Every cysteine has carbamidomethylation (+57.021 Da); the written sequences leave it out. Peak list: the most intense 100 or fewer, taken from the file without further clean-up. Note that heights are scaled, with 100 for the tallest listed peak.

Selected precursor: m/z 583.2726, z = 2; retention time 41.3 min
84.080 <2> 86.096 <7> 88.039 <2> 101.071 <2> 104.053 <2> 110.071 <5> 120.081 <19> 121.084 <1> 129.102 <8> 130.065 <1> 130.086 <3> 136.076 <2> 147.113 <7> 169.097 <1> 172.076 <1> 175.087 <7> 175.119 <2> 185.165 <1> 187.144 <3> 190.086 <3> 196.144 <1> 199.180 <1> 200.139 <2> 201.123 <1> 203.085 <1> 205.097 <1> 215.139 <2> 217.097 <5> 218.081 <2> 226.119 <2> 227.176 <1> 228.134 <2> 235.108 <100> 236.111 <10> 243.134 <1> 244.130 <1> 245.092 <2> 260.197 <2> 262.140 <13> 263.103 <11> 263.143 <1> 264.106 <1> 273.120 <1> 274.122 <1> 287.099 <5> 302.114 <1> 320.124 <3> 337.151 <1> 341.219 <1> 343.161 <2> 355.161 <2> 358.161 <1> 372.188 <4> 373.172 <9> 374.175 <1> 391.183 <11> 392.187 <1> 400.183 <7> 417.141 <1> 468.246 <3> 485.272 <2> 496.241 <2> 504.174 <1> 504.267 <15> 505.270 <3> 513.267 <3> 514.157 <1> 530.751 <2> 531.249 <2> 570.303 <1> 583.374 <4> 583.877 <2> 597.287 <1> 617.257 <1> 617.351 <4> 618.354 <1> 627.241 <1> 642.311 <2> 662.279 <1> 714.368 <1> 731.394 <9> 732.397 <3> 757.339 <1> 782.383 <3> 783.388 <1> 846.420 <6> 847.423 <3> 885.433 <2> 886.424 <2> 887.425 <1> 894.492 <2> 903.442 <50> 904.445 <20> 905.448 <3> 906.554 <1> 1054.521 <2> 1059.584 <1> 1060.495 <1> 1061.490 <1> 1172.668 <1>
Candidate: DFGDNLLEDK
Probability correct: 99%
Close rivals: none
Modifications: none
Elemental formula: C50H76N12O20
Calculated monoisotopic mass: 1164.5299 Da
Mass error: +0.7 ppm
Explained intensity: 80%
Bonds covered: 8 of 9
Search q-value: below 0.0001
Neutral mass: 1164.531 Da
Fragment matches:
mz,ion
84.08,immonium K-NH3
86.10,immonium L/I
88.04,a1
120.08,immonium F
121.08,immonium F iso1
129.10,y1-H2O
130.09,y1-NH3
147.11,y1
199.18,LL-CO internal
200.14,NL-CO internal
205.10,FG internal
215.14,LE-CO internal
227.18,LL internal
228.13,NL internal
235.11,a2
236.11,a2 iso1
243.13,LE internal
244.13,y2-H2O
245.09,b2-H2O
262.14,y2
263.10,b2
263.14,y2 iso1
264.11,b2 iso1
287.10,GDN internal
302.11,b3-H2O
320.12,b3
341.22,NLL internal
343.16,DNL internal
358.16,LED internal
373.17,y3-H2O
374.18,y3-H2O iso1
391.18,y3
392.19,y3 iso1
400.18,GDNL internal
417.14,b4-H2O
504.27,y4
505.27,y4 iso1
617.35,y5
618.35,y5 iso1
662.28,b6
714.37,y6-NH3
731.39,y6
732.40,y6 iso1
846.42,y7
847.42,y7 iso1
885.43,y8-H2O
886.42,y8-NH3
887.43,y8-NH3 iso1
903.44,y8
904.45,y8 iso1
905.45,y8 iso2

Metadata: Species of origin: Prevotella intermedia ATCC 25611 = DSM 20706. Recorded for this sample: strain: ATCC 25611; medium: brain-heart infusion and tryptic soy broth with hemin, vitamin K and cysteine; time: 24 h growth. Proteolysis was carried out with trypsin. What were the spectra measured on? Orbitrap Fusion Lumos.